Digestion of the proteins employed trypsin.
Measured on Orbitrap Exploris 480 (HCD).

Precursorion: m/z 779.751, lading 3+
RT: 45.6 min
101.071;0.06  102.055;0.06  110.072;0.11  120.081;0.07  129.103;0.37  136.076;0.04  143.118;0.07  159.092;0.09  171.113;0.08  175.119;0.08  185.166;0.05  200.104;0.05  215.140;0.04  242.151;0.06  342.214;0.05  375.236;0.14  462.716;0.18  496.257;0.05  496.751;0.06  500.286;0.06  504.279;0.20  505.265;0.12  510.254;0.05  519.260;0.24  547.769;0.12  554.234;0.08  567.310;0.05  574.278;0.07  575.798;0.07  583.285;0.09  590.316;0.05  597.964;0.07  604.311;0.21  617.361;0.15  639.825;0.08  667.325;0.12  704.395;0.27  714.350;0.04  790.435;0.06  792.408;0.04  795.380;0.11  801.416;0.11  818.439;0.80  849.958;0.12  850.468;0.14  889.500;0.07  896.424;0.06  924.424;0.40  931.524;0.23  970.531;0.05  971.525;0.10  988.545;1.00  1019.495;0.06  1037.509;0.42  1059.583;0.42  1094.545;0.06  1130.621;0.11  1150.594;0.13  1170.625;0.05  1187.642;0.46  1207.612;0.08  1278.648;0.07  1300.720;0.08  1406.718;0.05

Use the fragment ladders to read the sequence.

Precursor m/z 779.751, charge 3+, neutral mass 2336.231 Da.

Here is the y series, read from the C-terminus and starting from water plus a proton (19.018):
y1 175.119: +156.101 = R
y3 375.236: +200.117 = a gap consistent with L/I + S, or T + V
y4 504.279: +129.043 = E
y5 617.361: +113.082 = L/I
y6 704.395: +87.034 = S
y7 818.439: +114.044 = N
y8 931.524: +113.085 = L/I
y9 988.545: +57.021 = G
y10 1059.583: +71.038 = A
y11 1130.621: +71.038 = A
y12 1187.642: +57.021 = G
y13 1300.720: +113.078 = L/I
Gap from the last y ion to MH+: 1036.52 = a gap, not read here

b series, read from the N-terminus, beginning at a proton (1.007):
b ion 554.234: +553.227 = a gap, not read here
b ion 667.325: +113.091 = L/I
b ion 795.380: +128.055 = Q
b ion 924.424: +129.044 = E
b ion 1037.509: +113.085 = L/I
b ion 1150.594: +113.085 = L/I
b ion 1207.612: +57.018 = G
b ion 1278.648: +71.036 = A
b ion 1406.718: +128.070 = a gap consistent with Q, or A + G

Together the steps give {553.227}LQELLGAAGLNSLE{200.117}R, with each open stretch written as its mass. L = Leu or Ile.

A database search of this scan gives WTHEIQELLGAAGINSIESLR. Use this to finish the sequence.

WTHE weighs 553.228, for the gap of 553.227.
SL weighs 200.116, for the gap of 200.117.
The whole peptide comes to 2336.212 Da, against 2336.231 measured.

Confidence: 99%
Fragment matches: imm. Q (101.071); imm. E (102.055); imm. H (110.072); internal LG-CO (143.118); imm. W (159.092); internal LG (171.113); y1 (175.119); internal GAA (200.104); internal IQ (242.151); y3 (375.236); b7^2+ (462.716); y4 (504.279); b8-H2O^2+ (510.254); b8^2+ (519.260); b4 (554.234); b9^2+ (575.798); b10^2+ (604.311); y5 (617.361); b11^2+ (639.825); b5 (667.325); y6 (704.395); b6 (795.380); y7-NH3 (801.416); y7 (818.439); a7 (896.424); b7 (924.424); y8 (931.524); y9-H2O (970.531); y9-NH3 (971.525); y9 (988.545); b8-H2O (1019.495); b8 (1037.509); y10 (1059.583); y11 (1130.621); b9 (1150.594); y12-NH3 (1170.625); y12 (1187.642); b10 (1207.612); b11 (1278.648); y13 (1300.720); b13 (1406.718)